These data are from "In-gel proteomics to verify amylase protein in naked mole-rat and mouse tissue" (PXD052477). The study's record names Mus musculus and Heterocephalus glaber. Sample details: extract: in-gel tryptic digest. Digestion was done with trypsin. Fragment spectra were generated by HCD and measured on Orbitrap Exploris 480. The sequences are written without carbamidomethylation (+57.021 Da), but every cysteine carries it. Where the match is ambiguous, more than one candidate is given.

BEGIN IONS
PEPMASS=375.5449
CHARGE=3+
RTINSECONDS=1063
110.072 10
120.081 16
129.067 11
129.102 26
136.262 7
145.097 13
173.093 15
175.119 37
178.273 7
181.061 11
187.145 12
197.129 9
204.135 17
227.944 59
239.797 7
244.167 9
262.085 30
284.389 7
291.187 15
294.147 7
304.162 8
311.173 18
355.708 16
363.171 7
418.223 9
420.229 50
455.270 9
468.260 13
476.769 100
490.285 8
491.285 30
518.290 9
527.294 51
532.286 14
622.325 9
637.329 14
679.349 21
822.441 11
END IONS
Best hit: ATLEEHLRR
Chance of being right: 99%
Other contenders: none
Mods: none; Calculated monoisotopic mass: 1123.6098 Da; Precursor error: +2.7 ppm; Share of listed intensity explained: 46%; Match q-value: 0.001; Precursor neutral mass: 1123.613 Da; Residues whose order the peaks leave open: H6-R8
Ions assigned:
- 175.119: y1
- 291.187: y4^2
- 355.708: y5^2
- 420.229: y6^2
- 476.769: y7^2
- 527.294: y8^2
- 173.093: b2
- 468.260: y7-NH3^2
- 518.290: y8-H2O^2
- 145.097: a2
- 110.072: imm(H)